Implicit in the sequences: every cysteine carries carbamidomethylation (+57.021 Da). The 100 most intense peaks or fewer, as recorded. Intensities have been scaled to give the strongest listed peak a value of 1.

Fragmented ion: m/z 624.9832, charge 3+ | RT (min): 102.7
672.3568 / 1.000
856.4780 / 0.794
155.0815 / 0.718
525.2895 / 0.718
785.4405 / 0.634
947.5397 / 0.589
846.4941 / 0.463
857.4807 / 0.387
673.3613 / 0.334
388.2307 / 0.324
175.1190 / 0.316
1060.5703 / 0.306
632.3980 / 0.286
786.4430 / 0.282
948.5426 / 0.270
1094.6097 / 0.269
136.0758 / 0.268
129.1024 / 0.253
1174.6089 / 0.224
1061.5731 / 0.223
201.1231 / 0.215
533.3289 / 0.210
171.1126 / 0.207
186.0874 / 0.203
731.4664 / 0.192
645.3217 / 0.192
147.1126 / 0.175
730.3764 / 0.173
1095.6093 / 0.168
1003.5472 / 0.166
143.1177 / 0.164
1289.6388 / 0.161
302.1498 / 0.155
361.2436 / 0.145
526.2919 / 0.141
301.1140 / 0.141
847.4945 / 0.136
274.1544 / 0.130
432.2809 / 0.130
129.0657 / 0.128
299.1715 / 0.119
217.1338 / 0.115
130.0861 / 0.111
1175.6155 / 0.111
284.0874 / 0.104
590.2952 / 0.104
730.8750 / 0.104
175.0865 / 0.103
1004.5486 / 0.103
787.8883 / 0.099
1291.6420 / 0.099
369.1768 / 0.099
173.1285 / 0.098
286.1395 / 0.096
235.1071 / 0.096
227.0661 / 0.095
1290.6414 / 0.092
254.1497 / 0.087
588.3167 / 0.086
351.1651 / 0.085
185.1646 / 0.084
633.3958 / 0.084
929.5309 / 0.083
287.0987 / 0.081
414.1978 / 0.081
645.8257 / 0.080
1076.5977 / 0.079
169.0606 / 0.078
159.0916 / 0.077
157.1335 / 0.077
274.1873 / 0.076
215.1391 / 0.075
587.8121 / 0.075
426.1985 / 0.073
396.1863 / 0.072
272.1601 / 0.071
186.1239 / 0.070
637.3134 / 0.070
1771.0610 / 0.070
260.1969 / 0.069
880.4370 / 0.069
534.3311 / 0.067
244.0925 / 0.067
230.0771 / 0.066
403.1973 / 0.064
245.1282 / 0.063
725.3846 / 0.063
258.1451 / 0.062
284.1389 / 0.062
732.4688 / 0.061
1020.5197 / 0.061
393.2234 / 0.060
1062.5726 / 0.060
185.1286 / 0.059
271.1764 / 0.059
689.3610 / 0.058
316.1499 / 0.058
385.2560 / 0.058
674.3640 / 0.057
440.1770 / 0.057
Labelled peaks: y1+ at 175.1190 | y2+ at 274.1873 | y3+ at 388.2307 | y4+ at 525.2895 | y5+ at 672.3568 | y6+ at 785.4405 | y6++ at 393.2234 | y7+ at 856.4780 | y8+ at 1003.5472 | y9+ at 1060.5703 | y10+ at 1174.6089 | y10++ at 587.8121 | y11+ at 1289.6388 | y11++ at 645.3217 | y13++ at 730.3764 | y14++ at 787.8883 | y16++ at 880.4370 | b2+ at 171.1126 | b3+ at 299.1715 | b4+ at 414.1978 | b4-H2O+ at 396.1863 | a2+ at 143.1177 | a3+ at 271.1764 | int(AL-CO) at 157.1335 | int(AL) at 185.1286 | int(GQ) at 186.0874 | int(DN) at 230.0771 | int(QN(+0.98)) at 244.0925 | int(N(+0.98)GL) at 286.1395 | int(DNG) at 287.0987 | int(GQN(+0.98)) at 301.1140 | y4+ iso1 at 526.2919 | y10++ iso1 at 588.3167 | y11++ iso1 at 645.8257 | y5+ iso1 at 673.3613 | y5+ iso2 at 674.3640 | y13++ iso1 at 730.8750 | y6+ iso1 at 786.4430 | y7+ iso1 at 857.4807 | y8+ iso1 at 1004.5486 | y9+ iso1 at 1061.5731 | y9+ iso2 at 1062.5726 | y10+ iso1 at 1175.6155 | y11+ iso1 at 1290.6414 | y11+ iso2 at 1291.6420
Ranking:
  LGQN(+0.98)GLDNGFALFHNVR - 99%
Mods: deamidation on N4
Elemental formula: C83H125N25O25
Theoretical neutral mass: 1871.9278 Da
Error: -0.0 ppm
Matched intensity: 54%
Bond coverage: 15 of 16
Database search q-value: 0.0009
Observed mass: 1871.928 Da

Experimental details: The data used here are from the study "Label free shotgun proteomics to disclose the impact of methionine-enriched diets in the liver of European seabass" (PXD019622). Biological source: Dicentrarchus labrax. Conditions of this sample: material: liver; time: 85 days of feeding. Digest: trypsin. Recorded on Q Exactive.